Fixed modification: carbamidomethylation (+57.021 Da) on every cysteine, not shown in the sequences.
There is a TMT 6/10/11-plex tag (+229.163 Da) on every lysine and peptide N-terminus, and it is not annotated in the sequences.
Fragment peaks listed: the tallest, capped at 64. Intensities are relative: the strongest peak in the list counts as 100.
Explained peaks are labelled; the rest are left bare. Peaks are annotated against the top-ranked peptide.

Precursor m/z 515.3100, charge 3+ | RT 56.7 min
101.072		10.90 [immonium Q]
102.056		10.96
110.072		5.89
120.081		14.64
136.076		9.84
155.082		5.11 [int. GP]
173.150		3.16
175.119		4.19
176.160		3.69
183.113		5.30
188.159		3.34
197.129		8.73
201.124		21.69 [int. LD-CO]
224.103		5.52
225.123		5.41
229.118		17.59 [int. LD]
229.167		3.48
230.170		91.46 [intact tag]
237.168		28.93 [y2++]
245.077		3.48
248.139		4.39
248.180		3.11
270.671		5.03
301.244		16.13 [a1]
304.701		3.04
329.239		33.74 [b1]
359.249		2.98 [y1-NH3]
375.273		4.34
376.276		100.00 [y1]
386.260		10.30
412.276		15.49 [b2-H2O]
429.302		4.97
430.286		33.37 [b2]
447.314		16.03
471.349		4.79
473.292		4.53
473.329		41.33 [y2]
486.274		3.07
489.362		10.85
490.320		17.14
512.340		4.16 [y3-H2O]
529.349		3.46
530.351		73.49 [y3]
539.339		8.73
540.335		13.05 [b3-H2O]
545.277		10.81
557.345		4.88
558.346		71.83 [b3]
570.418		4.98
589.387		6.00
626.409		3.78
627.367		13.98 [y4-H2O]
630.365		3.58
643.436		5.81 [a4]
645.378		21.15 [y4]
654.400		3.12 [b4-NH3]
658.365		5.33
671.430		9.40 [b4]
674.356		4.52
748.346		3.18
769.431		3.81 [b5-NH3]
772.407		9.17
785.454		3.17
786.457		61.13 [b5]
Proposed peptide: VTQLDLDGPK
P(correct): 99%
Competing matches: n/a
Matched intensity: 74%
Cleavages seen: 9 of 9
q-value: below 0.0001
Taxon: Mus musculus
Neutral mass: 1542.908 Da

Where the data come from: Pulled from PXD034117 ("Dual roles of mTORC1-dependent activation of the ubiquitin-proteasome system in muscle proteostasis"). Organism(s): Mus musculus. Experimental condition: material: skeletal muscle. Cleaved with trypsin. MS instrument: Q Exactive HF.